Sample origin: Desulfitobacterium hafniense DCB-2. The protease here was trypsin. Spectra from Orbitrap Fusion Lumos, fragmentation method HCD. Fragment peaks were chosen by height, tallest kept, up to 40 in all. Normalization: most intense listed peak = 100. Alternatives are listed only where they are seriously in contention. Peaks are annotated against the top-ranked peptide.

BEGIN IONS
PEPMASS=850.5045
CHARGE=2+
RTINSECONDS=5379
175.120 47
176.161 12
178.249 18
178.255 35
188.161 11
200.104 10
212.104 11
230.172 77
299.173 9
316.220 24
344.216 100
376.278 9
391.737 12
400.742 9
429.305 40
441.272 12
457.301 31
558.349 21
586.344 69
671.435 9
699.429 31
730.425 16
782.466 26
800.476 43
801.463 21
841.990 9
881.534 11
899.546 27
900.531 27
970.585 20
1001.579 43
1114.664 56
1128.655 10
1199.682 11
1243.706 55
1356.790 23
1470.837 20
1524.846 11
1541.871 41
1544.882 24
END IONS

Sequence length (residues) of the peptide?
14 residues long.

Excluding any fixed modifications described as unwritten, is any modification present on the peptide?
Yes, the peptide is modified: a TMT 6/10/11-plex tag on the N-terminus.

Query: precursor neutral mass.
It comes to 1698.994 Da, via (m/z − 1.00728) × 2.

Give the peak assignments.
y1 at 175.120, y7 at 730.425, y8 at 801.463, y9 at 900.531, y10 at 1001.579, y11 at 1114.664, y12 at 1243.706, y13 at 1356.790, b1 at 344.216, b2 at 457.301, b3 at 586.344, b4 at 699.429, b5 at 800.476, b6 at 899.546, b7 at 970.585, b9 at 1128.655, b10 at 1199.682, b5-18 at 782.466, b6-18 at 881.534, a1 at 316.220, a2 at 429.305, a3 at 558.349, a4 at 671.435, p-17(2+) at 841.990, internal AQ at 200.104, internal AQV at 299.173, intact tag at 230.172

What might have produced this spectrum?
1) (tmt)-NIEITVAGTAQVVR: confident

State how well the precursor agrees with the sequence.
The mass error is +6.7 ppm, as the calculated m/z is 850.4988.

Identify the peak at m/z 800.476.
m/z 800.476 is b5: the first 5 residues (NIEIT), charge 1+.

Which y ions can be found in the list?
y1, y7, y8, y9, y10, y11, y12 and y13.

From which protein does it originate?
Methyl-accepting chemotaxis sensory transducer (Dhaf_1373, B8G2B1), residues 365 to 378.